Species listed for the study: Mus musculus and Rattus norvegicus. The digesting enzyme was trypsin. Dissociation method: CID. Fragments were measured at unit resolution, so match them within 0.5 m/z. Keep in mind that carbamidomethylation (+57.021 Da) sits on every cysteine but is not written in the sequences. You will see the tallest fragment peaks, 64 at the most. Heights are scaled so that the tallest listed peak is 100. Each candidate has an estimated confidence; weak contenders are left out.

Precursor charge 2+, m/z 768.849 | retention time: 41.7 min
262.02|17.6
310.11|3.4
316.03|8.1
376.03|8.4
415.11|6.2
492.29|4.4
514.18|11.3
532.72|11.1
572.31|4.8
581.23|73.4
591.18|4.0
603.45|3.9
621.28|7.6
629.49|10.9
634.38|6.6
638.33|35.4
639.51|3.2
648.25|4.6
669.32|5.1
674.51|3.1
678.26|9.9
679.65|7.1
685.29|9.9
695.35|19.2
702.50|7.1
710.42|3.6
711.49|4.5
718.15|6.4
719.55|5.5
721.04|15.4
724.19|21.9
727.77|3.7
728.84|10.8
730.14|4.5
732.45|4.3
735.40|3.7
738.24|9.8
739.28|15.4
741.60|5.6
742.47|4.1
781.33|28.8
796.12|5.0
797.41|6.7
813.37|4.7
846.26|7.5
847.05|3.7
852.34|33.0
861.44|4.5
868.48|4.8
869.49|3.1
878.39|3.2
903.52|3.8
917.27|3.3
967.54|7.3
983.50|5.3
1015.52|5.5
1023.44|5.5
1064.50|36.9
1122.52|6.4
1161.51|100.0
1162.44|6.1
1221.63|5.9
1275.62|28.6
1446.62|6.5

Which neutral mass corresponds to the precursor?
1535.683 Da, calculated as (m/z − 1.00728) × 2.

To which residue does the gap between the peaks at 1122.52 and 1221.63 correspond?
The difference is 99.11, which corresponds to valine (V), residue mass 99.07.

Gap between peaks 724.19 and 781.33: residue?
The residue mass of glycine (G) is 57.02, which matches the gap of 57.14.

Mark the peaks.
{"316.03": "y2 +HC", "415.11": "y3 +V", "514.18": "y4 +V", "724.19": "y6 +PI", "781.33": "y7 +G", "852.34": "y8 +A", "967.54": "y9 +D", "1064.50": "y10 +P", "532.72": "y10^2", "1161.51": "y11 +P", "581.23": "y11^2", "1275.62": "y12 +N", "638.33": "y12^2", "262.02": "b2 +TC", "376.03": "b3 +N", "685.29": "b6 +PPD", "813.37": "b8 +AG", "1023.44": "b10 +PI", "1122.52": "b11 +V", "1221.63": "b12 +V", "629.49": "y12-H2O^2", "738.24": "b7-H2O", "739.28": "b7-NH3", "1162.44": "y11+i"}

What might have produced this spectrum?
TCNPPDAGPIVVHC [0.99]